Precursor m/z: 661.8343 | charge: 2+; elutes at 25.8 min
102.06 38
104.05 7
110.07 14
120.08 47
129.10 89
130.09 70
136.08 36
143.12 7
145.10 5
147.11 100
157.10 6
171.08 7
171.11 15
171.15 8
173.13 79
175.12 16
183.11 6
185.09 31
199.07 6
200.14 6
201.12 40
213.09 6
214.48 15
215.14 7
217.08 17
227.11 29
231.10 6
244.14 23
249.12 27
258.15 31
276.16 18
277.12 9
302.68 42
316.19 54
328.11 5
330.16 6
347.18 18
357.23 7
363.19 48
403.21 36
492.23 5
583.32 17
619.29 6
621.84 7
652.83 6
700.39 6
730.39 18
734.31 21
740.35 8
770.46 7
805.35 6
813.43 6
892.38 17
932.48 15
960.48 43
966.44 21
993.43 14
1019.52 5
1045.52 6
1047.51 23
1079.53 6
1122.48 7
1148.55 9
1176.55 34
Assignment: SRLPEFTESEK, probability 99%
Mods: none
Chemical formula: C57H91N15O21
Precursor error: +2.0 ppm
Intensity explained: 58%
Precursor neutral mass: 1321.654 Da
Peak identities: y1 = 147.11, y1-H2O = 129.10, y1-NH3 = 130.09, y3 = 363.19, immonium F = 120.08, b8 = 960.48, immonium E = 102.06, b10 = 1176.55, y2-H2O = 258.15, b2-NH3 = 227.11, internal FT = 249.12, b9 = 1047.51, b2 = 244.14, y8 = 966.44, y2 = 276.16, b6 = 730.39, b5 = 583.32, internal ES = 217.08, a8 = 932.48, a10 = 1148.55, internal EF = 277.12, y6 = 740.35, b3 = 357.23, precursor-H2O++ = 652.83, internal TE-H2O = 213.09, y9 = 1079.53, internal ES-H2O = 199.07, internal TE = 231.10, b7-H2O = 813.43, y4 = 492.23, a9 = 1019.52

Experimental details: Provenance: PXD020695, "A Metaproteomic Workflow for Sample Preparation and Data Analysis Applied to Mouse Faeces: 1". Experimental condition: organism: mouse gut metagenome; material: faeces. Digestion enzyme: trypsin. Acquired on Q Exactive HF with HCD.